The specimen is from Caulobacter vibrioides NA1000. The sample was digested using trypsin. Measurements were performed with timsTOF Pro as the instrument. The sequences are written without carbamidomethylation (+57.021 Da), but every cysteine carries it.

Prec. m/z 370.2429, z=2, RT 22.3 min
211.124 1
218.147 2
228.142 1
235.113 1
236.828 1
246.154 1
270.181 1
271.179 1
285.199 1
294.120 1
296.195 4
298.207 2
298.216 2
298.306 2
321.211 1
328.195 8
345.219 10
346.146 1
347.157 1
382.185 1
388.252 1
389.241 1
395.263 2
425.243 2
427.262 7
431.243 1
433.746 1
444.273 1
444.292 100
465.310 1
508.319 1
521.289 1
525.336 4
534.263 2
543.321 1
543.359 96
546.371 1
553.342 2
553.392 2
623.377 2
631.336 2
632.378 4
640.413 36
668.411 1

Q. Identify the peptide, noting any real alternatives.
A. VPVVVAR
Chance of being right: 99%

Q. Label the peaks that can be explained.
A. y2 (246.15), y3 (345.22), y4 (444.29), y5 (543.36), y6 (640.41), b3 (296.20), b4 (395.26), y3-NH3 (328.20), y4-NH3 (427.26), y6-NH3 (623.38), internal VVA (270.18)

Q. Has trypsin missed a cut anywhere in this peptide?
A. Zero missed sites.

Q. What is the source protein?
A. LPS-assembly protein LptD (lptD, A0A0H3CA88), residues 571 to 577.